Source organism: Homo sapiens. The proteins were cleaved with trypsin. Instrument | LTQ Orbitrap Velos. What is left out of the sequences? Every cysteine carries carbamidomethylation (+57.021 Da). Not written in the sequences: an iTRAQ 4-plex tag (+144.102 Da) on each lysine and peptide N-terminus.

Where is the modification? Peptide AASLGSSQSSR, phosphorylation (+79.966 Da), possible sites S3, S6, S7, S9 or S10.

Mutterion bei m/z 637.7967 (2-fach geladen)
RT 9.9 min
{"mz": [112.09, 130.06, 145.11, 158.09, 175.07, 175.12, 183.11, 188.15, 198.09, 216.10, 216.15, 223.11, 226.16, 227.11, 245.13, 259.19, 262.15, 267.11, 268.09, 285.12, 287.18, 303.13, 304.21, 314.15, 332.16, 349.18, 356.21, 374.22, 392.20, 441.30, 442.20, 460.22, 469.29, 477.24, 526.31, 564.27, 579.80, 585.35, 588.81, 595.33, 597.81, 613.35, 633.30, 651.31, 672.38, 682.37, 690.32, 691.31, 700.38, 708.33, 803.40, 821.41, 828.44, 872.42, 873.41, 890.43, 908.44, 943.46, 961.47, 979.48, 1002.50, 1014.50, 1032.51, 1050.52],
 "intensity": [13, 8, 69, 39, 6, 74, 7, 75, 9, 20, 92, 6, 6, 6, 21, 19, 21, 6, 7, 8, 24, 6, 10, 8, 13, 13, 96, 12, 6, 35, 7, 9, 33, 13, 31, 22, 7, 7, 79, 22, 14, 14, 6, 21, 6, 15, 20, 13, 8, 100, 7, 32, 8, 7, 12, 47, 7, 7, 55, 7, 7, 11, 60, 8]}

So it is S3: AAS[+79.9663]LGSSQSSR. The site that agrees with y6 at 651.31, y7 at 708.33 and y8 at 821.41 is S3 and not S6. y5 at 564.27, y7 at 708.33 and y8 at 821.41: consistent with S3, not with S7. Putting the modification on S3 matches y5 at 564.27, y7 at 708.33 and y8 at 821.41; putting it on S9 does not.

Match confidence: 99%
Identified fragments:
mz,ion
708.33,y7
356.21,b3-H3PO4
216.15,b1
588.81,precursor-H3PO4 2+
188.15,a1
175.12,y1
145.11,tag ion
961.47,y10-H3PO4
890.43,y9-H3PO4
158.09,y1-NH3
469.29,b4-H3PO4
821.41,y8
526.31,b5-H3PO4
287.18,b2
564.27,y5
651.31,y6
262.15,y2
245.13,y2-NH3
690.32,y7-H2O
216.10,internal SQ
259.19,a2
613.35,b6-H3PO4
349.18,y3
477.24,y4
691.31,y7-H2O M+1
112.09,immonium R-NH3
332.16,y3-NH3
198.09,internal SQ-H2O
460.22,y4-NH3
285.12,internal SSQ-H2O
700.38,b7-H3PO4
828.44,b8-H3PO4
1002.50,b10-H3PO4
803.40,y8-H2O
633.30,y6-H2O
175.07,internal SS
303.13,internal SSQ